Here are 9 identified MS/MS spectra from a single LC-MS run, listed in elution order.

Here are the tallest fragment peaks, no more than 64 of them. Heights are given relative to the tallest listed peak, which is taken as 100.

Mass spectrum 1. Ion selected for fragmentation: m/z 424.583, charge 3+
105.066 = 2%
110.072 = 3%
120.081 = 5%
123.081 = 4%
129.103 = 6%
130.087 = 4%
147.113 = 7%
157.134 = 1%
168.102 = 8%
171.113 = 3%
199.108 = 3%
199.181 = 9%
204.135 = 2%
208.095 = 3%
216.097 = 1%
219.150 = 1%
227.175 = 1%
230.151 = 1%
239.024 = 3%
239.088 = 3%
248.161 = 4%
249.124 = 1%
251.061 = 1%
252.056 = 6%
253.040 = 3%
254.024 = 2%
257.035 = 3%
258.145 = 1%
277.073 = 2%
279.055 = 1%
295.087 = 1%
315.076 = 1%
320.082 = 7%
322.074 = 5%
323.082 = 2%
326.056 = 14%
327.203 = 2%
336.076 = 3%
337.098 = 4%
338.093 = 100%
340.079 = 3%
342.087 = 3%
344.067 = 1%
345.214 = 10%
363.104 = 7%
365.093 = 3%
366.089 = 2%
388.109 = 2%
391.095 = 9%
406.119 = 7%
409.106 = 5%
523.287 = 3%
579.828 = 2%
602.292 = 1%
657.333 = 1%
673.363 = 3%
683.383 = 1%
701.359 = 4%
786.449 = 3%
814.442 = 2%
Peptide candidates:
1) LIERNTTVPTK (very likely, 90%)
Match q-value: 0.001
Order not shown by the fragments: E3-V8
Fragment assignments: 129.103 y(1)-H2O+ | 130.087 y(1)-NH3+ | 147.113 y(1)+ | 199.181 a(2)+ | 227.175 b(2)+ | 230.151 y(2)-H2O+ | 248.161 y(2)+ | 327.203 y(3)-H2O+ | 345.214 y(3)+ | 523.287 y(9)++ | 579.828 y(10)++

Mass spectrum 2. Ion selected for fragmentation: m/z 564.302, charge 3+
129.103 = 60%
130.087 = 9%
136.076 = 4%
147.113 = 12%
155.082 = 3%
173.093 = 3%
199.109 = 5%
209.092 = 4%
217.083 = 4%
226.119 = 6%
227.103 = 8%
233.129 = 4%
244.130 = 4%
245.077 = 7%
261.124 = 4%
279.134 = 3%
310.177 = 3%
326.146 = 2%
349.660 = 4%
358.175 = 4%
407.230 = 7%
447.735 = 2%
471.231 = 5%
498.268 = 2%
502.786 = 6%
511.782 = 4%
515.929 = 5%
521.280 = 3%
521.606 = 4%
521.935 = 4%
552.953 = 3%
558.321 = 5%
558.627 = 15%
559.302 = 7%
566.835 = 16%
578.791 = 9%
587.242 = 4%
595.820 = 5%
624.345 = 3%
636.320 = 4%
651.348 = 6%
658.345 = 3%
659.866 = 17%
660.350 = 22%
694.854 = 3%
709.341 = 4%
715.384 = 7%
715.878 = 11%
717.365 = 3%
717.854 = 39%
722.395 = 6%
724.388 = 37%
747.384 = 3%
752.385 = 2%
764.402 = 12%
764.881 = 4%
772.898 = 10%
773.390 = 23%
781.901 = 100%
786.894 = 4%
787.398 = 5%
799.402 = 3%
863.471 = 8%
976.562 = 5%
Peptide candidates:
1) KDEADRIVSNRPYK (near certain, 99%)
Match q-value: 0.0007
Order not shown by the fragments: S9-R11
Fragment assignments: 129.103 y(1)-H2O+ | 130.087 y(1)-NH3+ | 136.076 imm Y | 147.113 y(1)+ | 217.083 internal DE-CO | 226.119 b(2)-H2O+ | 227.103 b(2)-NH3+ | 233.129 internal PY-CO | 244.130 b(2)+ | 245.077 internal DE | 261.124 internal PY | 310.177 y(2)+ | 349.660 b(6)-NH3++ | 358.175 b(6)++ | 407.230 y(3)+ | 521.606 y(13)+++ | 521.935 y(13)+++ M+1 | 558.321 y(9)-NH3++ | 558.627 prec-NH3+++ | 566.835 y(9)++ | 624.345 y(10)++ | 651.348 y(11)-NH3++ | 659.866 y(11)++ | 660.350 y(5)-NH3+ | 715.384 y(12)-H2O++ | 715.878 y(12)-NH3++ | 724.388 y(12)++ | 747.384 y(6)-NH3+ | 764.402 y(6)+ | 772.898 b(13)++ | 773.390 y(13)-NH3++ | 781.901 y(13)++ | 863.471 y(7)+ | 976.562 y(8)+

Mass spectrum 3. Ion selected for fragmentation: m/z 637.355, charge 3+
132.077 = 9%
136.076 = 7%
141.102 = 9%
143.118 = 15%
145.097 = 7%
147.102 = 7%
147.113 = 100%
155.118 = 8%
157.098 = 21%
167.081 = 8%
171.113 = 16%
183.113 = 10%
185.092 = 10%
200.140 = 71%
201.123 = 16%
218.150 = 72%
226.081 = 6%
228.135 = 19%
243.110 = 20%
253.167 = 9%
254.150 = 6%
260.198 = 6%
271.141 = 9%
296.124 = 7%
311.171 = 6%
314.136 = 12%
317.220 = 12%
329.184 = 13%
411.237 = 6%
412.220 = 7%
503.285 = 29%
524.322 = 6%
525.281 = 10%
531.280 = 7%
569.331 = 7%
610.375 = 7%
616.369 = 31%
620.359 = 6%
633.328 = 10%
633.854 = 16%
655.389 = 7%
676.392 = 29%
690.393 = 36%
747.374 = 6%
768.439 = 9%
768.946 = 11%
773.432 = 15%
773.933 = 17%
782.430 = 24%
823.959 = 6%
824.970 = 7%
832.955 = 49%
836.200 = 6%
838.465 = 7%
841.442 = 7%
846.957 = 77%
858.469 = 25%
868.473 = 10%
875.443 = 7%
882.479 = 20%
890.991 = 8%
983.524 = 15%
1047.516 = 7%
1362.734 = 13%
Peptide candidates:
1) VAEAERRLQVGGLPSEAK (very likely, 90%)
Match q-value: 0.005
Order not shown by the fragments: V1-A2, E3-G12, P14-S15
Fragment assignments: 143.118 a(2)+ | 147.113 y(1)+ | 157.098 internal VG | 167.081 internal PS-H2O | 171.113 b(2)+ | 185.092 internal PS | 200.140 y(2)-H2O+ | 201.123 y(2)-NH3+ | 218.150 y(2)+ | 228.135 internal QV | 296.124 internal PSE-H2O | 314.136 internal PSE | 329.184 y(3)-H2O+ | 531.280 y(5)+ | 633.854 b(12)++ | 690.393 b(13)++ | 773.432 b(15)-H2O++ | 773.933 b(15)-NH3++ | 782.430 b(15)++ | 846.957 b(16)++ | 882.479 b(17)++ | 1362.734 b(13)-NH3+

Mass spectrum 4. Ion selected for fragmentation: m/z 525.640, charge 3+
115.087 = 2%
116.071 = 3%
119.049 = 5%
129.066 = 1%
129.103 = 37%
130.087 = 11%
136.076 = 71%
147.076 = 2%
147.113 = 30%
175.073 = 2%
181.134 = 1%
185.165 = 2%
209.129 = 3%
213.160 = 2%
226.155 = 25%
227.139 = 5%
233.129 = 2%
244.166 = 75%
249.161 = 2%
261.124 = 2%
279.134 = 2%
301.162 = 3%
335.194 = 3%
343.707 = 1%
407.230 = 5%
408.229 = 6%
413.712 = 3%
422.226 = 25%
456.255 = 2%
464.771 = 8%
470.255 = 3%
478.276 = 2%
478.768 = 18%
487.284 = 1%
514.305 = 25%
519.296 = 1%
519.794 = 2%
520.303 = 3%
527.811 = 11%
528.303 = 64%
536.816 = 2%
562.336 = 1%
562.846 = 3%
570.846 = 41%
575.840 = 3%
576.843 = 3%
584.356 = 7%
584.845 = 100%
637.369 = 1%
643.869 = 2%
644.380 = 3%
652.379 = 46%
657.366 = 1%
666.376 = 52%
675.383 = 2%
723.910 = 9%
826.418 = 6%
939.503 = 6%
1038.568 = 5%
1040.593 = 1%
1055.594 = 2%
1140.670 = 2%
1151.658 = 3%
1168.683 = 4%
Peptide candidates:
1) SSNRRIEIVLYPK (near certain, 99%)
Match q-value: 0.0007
Order not shown by the fragments: N3-R5, I6-E7
Fragment assignments: 129.103 y(1)-H2O+ | 130.087 y(1)-NH3+ | 136.076 imm Y | 147.076 a(2)+ | 147.113 y(1)+ | 175.073 b(2)+ | 185.165 internal IV-CO | 213.160 internal IV | 226.155 y(2)-H2O+ | 227.139 y(2)-NH3+ | 233.129 internal YP-CO | 244.166 y(2)+ | 261.124 internal YP | 301.162 b(5)++ | 407.230 y(3)+ | 413.712 b(7)-NH3++ | 422.226 b(7)++ | 470.255 b(8)-NH3++ | 478.768 b(8)++ | 519.296 b(9)-H2O++ | 519.794 b(9)-NH3++ | 528.303 b(9)++ | 575.840 b(10)-H2O++ | 584.845 b(10)++ | 657.366 b(11)-H2O++ | 666.376 b(11)++ | 826.418 b(7)-NH3+ | 939.503 b(8)-NH3+ | 1038.568 b(9)-NH3+ | 1055.594 b(9)+ | 1151.658 b(10)-NH3+ | 1168.683 b(10)+

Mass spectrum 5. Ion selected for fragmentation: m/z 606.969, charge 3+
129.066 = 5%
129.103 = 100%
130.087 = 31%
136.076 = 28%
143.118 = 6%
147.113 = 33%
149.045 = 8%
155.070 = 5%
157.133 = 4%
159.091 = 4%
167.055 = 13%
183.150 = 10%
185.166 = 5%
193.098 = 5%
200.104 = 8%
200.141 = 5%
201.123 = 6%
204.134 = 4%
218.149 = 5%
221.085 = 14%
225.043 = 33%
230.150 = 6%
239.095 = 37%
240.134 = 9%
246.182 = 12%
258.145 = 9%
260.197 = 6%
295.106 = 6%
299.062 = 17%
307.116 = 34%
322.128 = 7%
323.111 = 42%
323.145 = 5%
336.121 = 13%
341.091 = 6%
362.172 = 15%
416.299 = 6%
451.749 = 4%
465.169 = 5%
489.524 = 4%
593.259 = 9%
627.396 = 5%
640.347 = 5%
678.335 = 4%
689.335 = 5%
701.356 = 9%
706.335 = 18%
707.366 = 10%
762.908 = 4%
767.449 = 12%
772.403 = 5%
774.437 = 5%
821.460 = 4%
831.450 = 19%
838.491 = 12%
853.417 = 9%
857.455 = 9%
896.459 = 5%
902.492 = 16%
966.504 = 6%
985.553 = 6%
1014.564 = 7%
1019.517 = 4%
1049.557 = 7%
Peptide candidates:
1) KEGYDLFAGM[+15.9949]M[+15.9949]QRIK (near certain, 99%)
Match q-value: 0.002
Order not shown by the fragments: K1-E2, G3-D5, A8-Q12
Fragment assignments: 129.103 y(1)-H2O+ | 130.087 y(1)-NH3+ | 136.076 imm Y | 147.113 y(1)+ | 200.141 y(3)-NH3++ | 230.150 a(2)+ | 240.134 b(2)-H2O+ | 258.145 b(2)+ | 260.197 y(2)+ | 336.121 internal GYD | 416.299 y(3)+ | 593.259 b(5)+ | 627.396 y(5)-CH4SO+ | 706.335 b(6)+ | 831.450 y(7)-CH4SO+ | 853.417 b(7)+ | 902.492 y(8)-CH4SO+ | 1049.557 y(9)-CH4SO+

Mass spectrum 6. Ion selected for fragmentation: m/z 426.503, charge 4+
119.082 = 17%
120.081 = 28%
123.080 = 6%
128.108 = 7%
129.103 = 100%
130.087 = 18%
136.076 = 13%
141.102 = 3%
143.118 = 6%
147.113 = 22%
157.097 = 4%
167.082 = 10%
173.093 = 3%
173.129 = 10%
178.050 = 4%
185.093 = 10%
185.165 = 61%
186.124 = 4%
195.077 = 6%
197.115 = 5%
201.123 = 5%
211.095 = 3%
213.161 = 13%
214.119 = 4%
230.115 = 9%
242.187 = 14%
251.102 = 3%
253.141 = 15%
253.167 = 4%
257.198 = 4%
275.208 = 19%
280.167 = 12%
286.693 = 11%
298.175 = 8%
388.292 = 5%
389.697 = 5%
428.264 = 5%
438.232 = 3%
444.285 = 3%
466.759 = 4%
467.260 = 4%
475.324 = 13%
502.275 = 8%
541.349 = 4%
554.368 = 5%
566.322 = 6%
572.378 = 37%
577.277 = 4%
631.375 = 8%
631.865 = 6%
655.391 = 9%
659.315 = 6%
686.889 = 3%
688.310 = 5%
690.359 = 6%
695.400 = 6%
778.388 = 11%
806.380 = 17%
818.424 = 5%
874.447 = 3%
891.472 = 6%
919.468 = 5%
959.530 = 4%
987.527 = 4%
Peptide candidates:
1) IVTQADRSFIPSLKK (near certain, 99%)
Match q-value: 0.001
Order not shown by the fragments: I1-V2, A5-I10
Fragment assignments: 120.081 imm F | 129.103 y(1)-H2O+ | 130.087 y(1)-NH3+ | 147.113 y(1)+ | 185.165 a(2)+ | 213.161 b(2)+ | 257.198 y(2)-H2O+ | 275.208 y(2)+ | 280.167 internal IPS-H2O | 286.693 y(5)++ | 298.175 internal IPS | 388.292 y(3)+ | 475.324 y(4)+ | 554.368 y(5)-H2O+ | 572.378 y(5)+ | 631.375 y(11)++ | 686.889 y(12)-NH3++ | 695.400 y(12)++

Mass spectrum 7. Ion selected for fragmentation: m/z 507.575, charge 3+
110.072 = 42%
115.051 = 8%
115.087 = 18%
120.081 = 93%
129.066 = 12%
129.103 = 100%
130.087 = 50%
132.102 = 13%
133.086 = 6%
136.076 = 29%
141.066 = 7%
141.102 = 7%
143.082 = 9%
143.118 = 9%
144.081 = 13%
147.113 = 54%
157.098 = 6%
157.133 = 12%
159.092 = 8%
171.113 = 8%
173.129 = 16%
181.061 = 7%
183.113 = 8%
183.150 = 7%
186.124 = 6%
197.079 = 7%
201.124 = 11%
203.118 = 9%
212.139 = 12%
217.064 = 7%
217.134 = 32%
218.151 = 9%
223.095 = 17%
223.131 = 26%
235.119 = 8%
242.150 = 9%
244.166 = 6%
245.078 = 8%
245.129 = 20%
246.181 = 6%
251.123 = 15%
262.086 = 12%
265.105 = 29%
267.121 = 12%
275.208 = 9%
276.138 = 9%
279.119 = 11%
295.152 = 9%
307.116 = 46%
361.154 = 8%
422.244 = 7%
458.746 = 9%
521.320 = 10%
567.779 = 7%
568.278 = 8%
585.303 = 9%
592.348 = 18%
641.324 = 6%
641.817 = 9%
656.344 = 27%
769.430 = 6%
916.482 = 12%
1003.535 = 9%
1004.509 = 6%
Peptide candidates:
1) M[+15.9949]NVDEFLAYM[+15.9949]KK (near certain, 99%)
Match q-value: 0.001
Order not shown by the fragments: M1-N2, D4-E5
Fragment assignments: 120.081 imm F | 129.103 y(1)-H2O+ | 130.087 y(1)-NH3+ | 136.076 imm Y | 147.113 y(1)+ | 262.086 b(2)+ | 275.208 y(2)+ | 361.154 b(3)+ | 422.244 y(3)+ | 458.746 y(7)++ | 568.278 y(4)-NH3+ | 585.303 y(4)+ | 592.348 y(5)-CH4SO+ | 656.344 y(5)+ | 769.430 y(6)+

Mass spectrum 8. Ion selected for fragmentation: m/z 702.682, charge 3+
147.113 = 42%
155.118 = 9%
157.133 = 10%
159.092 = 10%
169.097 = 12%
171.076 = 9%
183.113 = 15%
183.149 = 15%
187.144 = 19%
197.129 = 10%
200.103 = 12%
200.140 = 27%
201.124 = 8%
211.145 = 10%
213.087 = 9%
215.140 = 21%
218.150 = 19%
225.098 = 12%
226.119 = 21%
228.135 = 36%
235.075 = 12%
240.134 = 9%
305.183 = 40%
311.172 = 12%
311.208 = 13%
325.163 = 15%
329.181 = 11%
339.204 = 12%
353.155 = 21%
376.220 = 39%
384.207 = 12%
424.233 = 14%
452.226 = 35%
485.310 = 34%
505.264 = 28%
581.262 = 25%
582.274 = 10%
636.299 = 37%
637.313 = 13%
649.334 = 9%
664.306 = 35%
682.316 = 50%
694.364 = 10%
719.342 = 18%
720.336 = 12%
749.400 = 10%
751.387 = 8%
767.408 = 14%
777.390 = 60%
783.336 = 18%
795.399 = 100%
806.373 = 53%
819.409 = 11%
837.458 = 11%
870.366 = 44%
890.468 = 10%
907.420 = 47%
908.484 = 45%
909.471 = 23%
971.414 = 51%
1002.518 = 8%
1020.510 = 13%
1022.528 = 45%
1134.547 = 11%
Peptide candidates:
1) GASHVETLINLTSM[+15.9949]MEASAK (very likely, 95%)
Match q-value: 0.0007
Order not shown by the fragments: G1-H4
Fragment assignments: 147.113 y(1)+ | 187.144 internal TL-CO | 197.129 internal TL-H2O | 200.140 y(2)-H2O+ | 201.124 y(2)-NH3+ | 215.140 internal TL | 218.150 y(2)+ | 225.098 internal SH | 228.135 internal IN | 235.075 internal SM[+15.9949] | 305.183 y(3)+ | 311.172 internal NLT-H2O | 325.163 a(4)+ | 329.181 internal NLT | 353.155 b(4)+ | 376.220 y(4)+ | 424.233 a(5)+ | 452.226 b(5)+ | 505.264 y(5)+ | 581.262 b(6)+ | 636.299 y(6)+ | 664.306 b(7)-H2O+ | 682.316 b(7)+ | 719.342 y(7)-CH4SO+ | 767.408 a(8)+ | 777.390 b(8)-H2O+ | 783.336 y(7)+ | 795.399 b(8)+ | 806.373 y(8)-CH4SO+ | 870.366 y(8)+ | 890.468 b(9)-H2O+ | 907.420 y(9)-CH4SO+ | 908.484 b(9)+ | 971.414 y(9)+ | 1022.528 b(10)+ | 1134.547 y(11)-CH4SO+

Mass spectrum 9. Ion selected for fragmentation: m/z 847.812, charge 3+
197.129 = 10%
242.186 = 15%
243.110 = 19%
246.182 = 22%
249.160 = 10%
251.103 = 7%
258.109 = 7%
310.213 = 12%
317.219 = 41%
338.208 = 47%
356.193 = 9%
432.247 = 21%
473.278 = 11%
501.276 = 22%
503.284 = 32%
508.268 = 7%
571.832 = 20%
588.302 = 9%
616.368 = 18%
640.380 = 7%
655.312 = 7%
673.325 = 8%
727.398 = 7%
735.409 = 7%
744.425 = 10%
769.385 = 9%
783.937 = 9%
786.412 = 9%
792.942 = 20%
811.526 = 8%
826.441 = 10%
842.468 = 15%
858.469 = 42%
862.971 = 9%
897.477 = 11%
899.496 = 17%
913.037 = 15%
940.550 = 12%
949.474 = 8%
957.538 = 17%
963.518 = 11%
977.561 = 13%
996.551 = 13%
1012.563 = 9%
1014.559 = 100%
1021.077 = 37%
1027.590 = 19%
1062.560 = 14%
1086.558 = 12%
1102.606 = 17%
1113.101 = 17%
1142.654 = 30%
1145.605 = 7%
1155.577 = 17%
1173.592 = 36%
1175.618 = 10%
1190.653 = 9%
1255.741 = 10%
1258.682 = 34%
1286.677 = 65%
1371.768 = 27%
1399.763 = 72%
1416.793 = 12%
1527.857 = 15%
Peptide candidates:
1) [-17.0265]-QLLYSEAARASILKGVNQLADAVK (near certain, 99%)
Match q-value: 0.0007
Order not shown by the fragments: Q1-L3, A7-R9, V23-K24
Fragment assignments: 197.129 a(2)+ | 242.186 internal LK | 243.110 internal NQ | 246.182 y(2)+ | 251.103 internal YS | 258.109 internal ADA | 310.213 a(3)+ | 317.219 y(3)+ | 338.208 b(3)+ | 356.193 internal NQL | 432.247 y(4)+ | 473.278 a(4)+ | 501.276 b(4)+ | 503.284 y(5)+ | 508.268 b(9)++ | 571.832 y(11)++ | 588.302 b(5)+ | 616.368 y(6)+ | 727.398 y(7)-NH3+ | 735.409 y(21)+++ | 744.425 y(7)+ | 783.937 b(15)-H2O++ | 792.942 b(15)++ | 858.469 y(8)+ | 899.496 b(17)++ | 913.037 y(18)++ | 957.538 y(9)+ | 977.561 y(19)++ | 996.551 y(10)-H2O+ | 1012.563 y(20)-NH3++ | 1014.559 y(10)+ | 1021.077 y(20)++ | 1086.558 b(10)+ | 1102.606 y(21)++ | 1113.101 b(21)++ | 1142.654 y(11)+ | 1145.605 a(11)+ | 1155.577 b(11)-H2O+ | 1173.592 b(11)+ | 1255.741 y(12)+ | 1258.682 a(12)+ | 1286.677 b(12)+ | 1371.768 a(13)+ | 1399.763 b(13)+ | 1527.857 b(14)+

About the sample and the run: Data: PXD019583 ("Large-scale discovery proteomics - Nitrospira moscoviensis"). The sample is from Nitrospira moscoviensis. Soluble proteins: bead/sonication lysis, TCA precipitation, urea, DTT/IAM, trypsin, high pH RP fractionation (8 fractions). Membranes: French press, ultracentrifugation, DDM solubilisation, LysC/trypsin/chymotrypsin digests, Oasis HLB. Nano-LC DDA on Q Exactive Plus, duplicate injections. The sample: strain: M-1; genome: NZ_CP011801.1; material: cells; medium: NOB mineral salts medium with nitrite; setting: membrane bioreactor, steady state; extract: membrane protein fraction (DDM solubilised). The proteins were cleaved with trypsin.